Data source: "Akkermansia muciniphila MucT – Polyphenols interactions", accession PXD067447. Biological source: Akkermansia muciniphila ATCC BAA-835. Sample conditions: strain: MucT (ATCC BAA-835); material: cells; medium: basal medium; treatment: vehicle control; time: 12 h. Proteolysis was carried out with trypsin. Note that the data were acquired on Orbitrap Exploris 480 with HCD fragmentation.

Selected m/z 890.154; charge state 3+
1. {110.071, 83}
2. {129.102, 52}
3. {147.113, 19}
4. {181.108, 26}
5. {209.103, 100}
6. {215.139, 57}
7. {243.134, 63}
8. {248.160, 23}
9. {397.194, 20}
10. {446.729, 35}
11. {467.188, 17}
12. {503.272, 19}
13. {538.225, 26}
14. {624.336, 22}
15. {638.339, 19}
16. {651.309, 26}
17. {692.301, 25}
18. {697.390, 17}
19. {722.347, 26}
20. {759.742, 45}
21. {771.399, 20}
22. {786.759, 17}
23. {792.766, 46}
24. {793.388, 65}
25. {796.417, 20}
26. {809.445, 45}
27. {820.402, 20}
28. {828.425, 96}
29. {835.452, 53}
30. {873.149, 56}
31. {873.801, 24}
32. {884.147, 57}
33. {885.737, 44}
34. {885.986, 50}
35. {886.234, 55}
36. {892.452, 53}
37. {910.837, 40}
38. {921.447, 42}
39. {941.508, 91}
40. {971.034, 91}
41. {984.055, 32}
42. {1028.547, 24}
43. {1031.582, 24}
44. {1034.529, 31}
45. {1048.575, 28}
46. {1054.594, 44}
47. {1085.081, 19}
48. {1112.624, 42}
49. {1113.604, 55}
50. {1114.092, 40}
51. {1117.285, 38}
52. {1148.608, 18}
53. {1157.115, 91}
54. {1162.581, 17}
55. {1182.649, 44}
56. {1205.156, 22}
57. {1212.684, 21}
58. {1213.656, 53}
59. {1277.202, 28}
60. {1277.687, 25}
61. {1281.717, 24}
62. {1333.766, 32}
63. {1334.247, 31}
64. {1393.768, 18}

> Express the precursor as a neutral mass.
The m/z less the proton mass (1.00728), all multiplied by 3, is 2667.440 Da.

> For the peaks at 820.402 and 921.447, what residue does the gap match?
Observed 101.045, residue mass 101.048, matched to threonine (T).

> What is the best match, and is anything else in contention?
ELLSGLDPERALVLQLTKDMANGGK (prob. 0.99)

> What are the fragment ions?
129.102 y1-H2O, 147.113 y1, 215.139 a2, 243.134 b2, 638.339 y12^2+, 692.301 y7, 697.390 b13^2+, 809.445 b15-NH3^2+, 820.402 y8, 884.147 p-H2O^3+, 921.447 y9, 971.034 y18^2+, 1028.547 y19^2+, 1034.529 y10, 1085.081 y20^2+, 1113.604 y21^2+, 1148.608 y22-NH3^2+, 1157.115 y22^2+, 1162.581 y11, 1213.656 y23^2+, 1393.768 b13
Apparently also in the isolation window: HAEEALAAVLESIKEGVKESGKVQIIGFGTFATK, 4+, precursor 890.24. Ions: 209.103 b2, 248.160 y2, 467.188 b4, 538.225 b5, 624.336 y6, 651.309 b6, 722.347 b7, 771.399 y7, 793.388 b8, 828.425 y8, 892.452 b9, 941.508 y9, 1054.594 y10, 1182.649 y11, 1281.717 y12